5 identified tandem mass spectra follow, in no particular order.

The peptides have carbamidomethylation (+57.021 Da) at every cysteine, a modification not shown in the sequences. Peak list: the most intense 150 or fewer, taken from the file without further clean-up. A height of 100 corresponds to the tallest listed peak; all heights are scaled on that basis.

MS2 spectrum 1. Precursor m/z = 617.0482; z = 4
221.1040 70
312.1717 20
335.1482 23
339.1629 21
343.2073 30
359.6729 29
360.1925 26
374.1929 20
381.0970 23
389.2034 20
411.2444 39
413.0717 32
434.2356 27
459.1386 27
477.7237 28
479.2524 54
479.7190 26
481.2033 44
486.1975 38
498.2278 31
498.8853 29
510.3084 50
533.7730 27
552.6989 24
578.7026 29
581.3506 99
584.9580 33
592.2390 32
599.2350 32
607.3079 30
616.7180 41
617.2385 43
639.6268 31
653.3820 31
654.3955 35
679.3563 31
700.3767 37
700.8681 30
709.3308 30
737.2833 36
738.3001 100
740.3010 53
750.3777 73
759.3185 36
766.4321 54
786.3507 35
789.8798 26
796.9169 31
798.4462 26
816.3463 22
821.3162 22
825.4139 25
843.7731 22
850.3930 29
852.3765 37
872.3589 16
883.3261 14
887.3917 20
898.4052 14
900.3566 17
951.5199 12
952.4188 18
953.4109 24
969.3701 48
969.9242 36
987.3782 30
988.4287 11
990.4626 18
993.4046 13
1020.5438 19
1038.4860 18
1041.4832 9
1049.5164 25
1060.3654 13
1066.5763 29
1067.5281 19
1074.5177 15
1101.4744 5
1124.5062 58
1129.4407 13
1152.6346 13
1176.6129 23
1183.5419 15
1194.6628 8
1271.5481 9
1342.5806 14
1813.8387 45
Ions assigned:
mz,ion
312.1717,y2 +HR
411.2444,y3 +V
510.3084,y4 +V
581.3506,y5 +A
766.4321,y7 +NA
951.5199,y9 +GQ
533.7730,y10^2 +N[Deamidated]
481.2033,b4
738.3001,b6 +QE
952.4188,b8 +LT
1124.5062,b10 +DG
1271.5481,b11 +F
786.3507,b14^2 +KN[Deamidated]G
850.3930,b15^2 +Q
1049.5164,y10-NH3
1041.4832,y19-H2O^2
592.2390,b5-NH3
898.4052,b16-H2O^2
969.9242,b18-NH3^2
Hits:
1) HEVDQELTDGFKN[Deamidated]GQNAAVVHR - 95%
Modifications: deamidation on N13 | Chemical formula: C104H161N33O37 | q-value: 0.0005 | Organism: Mus musculus

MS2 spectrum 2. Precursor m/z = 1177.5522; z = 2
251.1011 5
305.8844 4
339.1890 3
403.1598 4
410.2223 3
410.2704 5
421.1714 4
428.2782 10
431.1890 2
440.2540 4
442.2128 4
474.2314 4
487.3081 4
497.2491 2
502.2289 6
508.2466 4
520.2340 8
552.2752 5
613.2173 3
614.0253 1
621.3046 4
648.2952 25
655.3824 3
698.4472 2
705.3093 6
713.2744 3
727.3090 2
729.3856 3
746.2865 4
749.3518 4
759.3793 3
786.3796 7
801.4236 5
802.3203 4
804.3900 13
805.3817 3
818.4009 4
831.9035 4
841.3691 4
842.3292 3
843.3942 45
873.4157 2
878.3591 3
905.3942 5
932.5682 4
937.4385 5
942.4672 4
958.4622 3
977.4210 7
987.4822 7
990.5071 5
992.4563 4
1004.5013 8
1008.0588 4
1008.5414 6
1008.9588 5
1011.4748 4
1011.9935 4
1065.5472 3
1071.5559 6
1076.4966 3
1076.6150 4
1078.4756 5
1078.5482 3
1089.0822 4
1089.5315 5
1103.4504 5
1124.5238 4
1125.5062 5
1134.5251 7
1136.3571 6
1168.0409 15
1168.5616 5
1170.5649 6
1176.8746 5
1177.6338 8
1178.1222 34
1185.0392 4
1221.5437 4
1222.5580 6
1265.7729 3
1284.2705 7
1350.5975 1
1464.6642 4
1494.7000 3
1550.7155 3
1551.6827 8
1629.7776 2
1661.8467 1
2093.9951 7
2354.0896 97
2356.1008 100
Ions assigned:
mz,ion
843.3942,y7
1134.5251,y10 +GSF
1221.5437,y11 +S
1350.5975,y12 +E
1550.7155,y14 +SL
421.1714,b4
520.2340,b5 +V
648.2952,b6 +Q
705.3093,b7 +G
804.3900,b8 +V
1004.5013,b10 +SL
958.4622,y18-H2O^2
403.1598,b4-H2O
502.2289,b5-H2O
786.3796,b8-H2O
873.4157,b9-H2O
987.4822,b10-NH3
1494.7000,b15-NH3
1168.5616,parent-H2O^2
2354.0896,parent
Hits:
1) N[Deamidated]FASVQGVSLESGSFPSYSAYR - 90%
Modifications: deamidation on N1 | Chemical formula: C105H152N26O36 | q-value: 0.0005 | Organism: Mus musculus

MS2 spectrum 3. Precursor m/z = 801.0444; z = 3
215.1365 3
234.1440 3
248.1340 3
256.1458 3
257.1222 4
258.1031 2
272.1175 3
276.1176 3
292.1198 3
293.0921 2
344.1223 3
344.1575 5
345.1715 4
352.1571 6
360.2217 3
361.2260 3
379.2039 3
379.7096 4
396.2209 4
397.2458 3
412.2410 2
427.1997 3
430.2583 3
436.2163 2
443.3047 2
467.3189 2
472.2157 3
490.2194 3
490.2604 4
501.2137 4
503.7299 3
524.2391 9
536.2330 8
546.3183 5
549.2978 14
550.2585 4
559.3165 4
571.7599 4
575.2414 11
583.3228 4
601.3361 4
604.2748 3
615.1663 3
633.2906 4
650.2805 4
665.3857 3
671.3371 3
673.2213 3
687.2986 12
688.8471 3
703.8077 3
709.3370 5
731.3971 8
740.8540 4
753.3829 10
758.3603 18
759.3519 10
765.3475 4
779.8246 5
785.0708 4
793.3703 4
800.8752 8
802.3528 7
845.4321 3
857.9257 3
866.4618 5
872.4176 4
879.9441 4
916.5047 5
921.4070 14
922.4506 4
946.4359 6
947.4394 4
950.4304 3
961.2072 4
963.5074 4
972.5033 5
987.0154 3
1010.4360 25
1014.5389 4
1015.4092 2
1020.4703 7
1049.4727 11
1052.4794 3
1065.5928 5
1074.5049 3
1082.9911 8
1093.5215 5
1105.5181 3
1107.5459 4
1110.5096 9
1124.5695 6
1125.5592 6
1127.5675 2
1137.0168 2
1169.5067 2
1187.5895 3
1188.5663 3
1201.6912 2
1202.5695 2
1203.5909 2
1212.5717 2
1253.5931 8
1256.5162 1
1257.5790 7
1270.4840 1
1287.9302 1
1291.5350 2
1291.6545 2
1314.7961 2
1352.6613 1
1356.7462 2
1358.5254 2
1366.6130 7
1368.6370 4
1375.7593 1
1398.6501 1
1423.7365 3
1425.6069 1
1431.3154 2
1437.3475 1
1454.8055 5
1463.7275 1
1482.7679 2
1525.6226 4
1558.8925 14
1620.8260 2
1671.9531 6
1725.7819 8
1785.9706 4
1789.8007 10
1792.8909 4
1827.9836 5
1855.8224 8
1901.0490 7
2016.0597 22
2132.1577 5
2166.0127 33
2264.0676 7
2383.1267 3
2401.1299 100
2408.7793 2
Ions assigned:
mz,ion
234.1440,y2 +SK
546.3183,y5 +AIQ
731.3971,y7 +GQ
1124.5695,y10 +EE[Cation:Na]I
1253.5931,y11 +E
1352.6613,y12 +V
740.8540,y13^2 +Q
857.9257,y15^2 +AY
1082.9911,y19^2
2264.0676,y20 +V
352.1571,b3 +HVD
524.2391,b5 +TA
687.2986,b6 +Y
344.1575,b6^2
758.3603,b7 +A
921.4070,b8 +Y
1049.4727,b9 +Q
703.8077,b12^2 +VEE
1855.8224,b16
1020.4703,b18^2 +AI
345.1715,y3-NH3
1107.5459,y10-NH3
1074.5049,y19-NH3^2
2401.1299,parent
257.1222,internal-GQA
Hits:
1) HVDTAYAYQVEEEIGQAIQSK with a sodium ion in place of a proton (+21.982 Da) (unlocalised) - 90%

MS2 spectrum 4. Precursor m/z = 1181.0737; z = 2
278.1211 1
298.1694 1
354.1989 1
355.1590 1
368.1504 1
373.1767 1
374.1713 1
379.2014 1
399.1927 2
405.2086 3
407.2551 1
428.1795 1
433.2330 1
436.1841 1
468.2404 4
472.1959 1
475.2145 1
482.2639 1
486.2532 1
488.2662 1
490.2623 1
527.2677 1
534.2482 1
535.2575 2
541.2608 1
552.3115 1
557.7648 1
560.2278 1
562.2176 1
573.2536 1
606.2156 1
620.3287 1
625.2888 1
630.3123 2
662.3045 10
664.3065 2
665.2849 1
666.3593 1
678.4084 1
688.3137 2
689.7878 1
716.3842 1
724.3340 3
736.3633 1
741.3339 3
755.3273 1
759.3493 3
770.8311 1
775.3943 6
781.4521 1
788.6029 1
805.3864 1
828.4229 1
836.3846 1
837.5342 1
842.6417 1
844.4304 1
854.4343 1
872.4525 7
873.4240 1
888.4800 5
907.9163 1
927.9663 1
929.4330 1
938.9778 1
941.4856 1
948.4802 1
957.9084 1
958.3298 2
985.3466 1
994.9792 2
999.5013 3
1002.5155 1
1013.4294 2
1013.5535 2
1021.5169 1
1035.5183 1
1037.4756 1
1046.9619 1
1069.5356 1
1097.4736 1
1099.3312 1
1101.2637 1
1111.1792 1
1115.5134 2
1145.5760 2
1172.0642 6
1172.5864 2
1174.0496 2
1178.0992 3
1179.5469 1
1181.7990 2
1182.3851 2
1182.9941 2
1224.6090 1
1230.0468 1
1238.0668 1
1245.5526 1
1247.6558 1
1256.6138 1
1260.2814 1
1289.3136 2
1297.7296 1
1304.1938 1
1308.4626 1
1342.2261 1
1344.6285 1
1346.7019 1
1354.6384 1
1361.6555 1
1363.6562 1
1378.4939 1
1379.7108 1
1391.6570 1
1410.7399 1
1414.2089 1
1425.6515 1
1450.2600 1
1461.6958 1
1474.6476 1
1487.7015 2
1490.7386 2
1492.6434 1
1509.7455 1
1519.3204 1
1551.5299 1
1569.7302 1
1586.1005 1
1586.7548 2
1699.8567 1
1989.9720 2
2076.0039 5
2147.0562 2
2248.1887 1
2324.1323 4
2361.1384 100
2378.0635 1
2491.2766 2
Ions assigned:
mz,ion
405.2086,y3 +ETR
534.2482,y4 +E
662.3045,y5 +Q
775.3943,y6 +L
888.4800,y7 +L
1145.5760,y9 +QE
1361.6555,y11 +DT
994.9792,y17^2
2076.0039,y18 +S
2147.0562,y19 +A
373.1767,b4
486.2532,b5 +L
630.3123,b7 +GS
759.3493,b8 +Q[Deamidated]
1115.5134,b11 +LQD
1344.6285,b13 +TQ
1586.7548,b15 +EL
1699.8567,b16 +L
999.5013,y8-H2O
736.3633,y12-H2O^2
929.4330,y16-H2O^2
355.1590,b4-H2O
468.2404,b5-H2O
741.3339,b8-H2O
854.4343,b9-H2O
1569.7302,b15-NH3
1172.0642,parent-H2O^2
2361.1384,parent
Hits:
1) DVASLGSQ[Deamidated]LQDTQELLQEETR - 95%
Modifications: deamidation on Q8 | Chemical formula: C97H161N27O41 | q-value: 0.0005 | Organism: Mus musculus

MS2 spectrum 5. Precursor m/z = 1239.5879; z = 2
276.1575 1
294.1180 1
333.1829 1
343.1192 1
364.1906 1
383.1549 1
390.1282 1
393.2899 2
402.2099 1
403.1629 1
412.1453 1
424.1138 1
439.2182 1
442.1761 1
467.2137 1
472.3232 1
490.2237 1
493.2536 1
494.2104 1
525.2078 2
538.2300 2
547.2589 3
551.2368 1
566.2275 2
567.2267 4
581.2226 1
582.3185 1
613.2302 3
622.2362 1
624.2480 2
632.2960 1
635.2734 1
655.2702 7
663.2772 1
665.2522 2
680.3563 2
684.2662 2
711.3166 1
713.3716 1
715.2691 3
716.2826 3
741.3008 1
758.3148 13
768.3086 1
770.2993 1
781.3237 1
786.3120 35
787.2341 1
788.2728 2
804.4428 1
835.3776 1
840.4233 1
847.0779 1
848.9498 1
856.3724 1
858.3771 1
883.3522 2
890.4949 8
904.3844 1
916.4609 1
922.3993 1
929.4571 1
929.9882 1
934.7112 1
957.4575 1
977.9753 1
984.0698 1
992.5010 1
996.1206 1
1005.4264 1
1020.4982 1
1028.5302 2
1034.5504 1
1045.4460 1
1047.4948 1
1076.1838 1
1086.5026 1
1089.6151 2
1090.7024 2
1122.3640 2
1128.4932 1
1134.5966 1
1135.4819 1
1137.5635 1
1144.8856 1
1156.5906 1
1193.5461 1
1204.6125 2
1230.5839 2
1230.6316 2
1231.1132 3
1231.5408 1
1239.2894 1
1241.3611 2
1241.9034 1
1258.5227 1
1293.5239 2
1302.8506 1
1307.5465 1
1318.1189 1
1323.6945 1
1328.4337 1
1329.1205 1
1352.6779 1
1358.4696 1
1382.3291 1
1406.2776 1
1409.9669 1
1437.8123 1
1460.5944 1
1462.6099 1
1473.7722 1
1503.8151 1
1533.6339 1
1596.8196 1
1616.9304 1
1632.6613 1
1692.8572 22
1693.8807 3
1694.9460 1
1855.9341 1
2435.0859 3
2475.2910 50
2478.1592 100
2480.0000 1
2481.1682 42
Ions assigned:
mz,ion
276.1575,y2 +EK
439.2182,y3 +Y
680.3563,y5 +QI
890.4949,y7 +PI
1204.6125,y10 +ADQ
1692.8572,y14
1855.9341,y15 +Y
992.5010,y17^2 +AG
566.2275,b5
786.3120,b7 +GY
883.3522,b8 +P
1460.5944,b13
768.3086,b7-H2O
538.2300,a5
758.3148,a7
1230.5839,parent-H2O^2
2478.1592,parent
403.1629,internal-EMAA
Hits:
1) YEMAAGYPPFFADQPIQIYEK - 90%
Modifications: none | Chemical formula: C118H164N24O33S | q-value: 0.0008

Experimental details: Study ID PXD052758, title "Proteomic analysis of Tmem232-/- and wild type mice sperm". Organism(s): Mus musculus. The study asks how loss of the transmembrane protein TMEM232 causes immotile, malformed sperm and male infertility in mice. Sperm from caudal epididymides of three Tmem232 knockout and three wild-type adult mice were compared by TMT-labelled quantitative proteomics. Enzyme: trypsin. Instrument = timsTOF Pro. Fragment peaks have been charge-reduced to 1+ wherever their charge could be determined.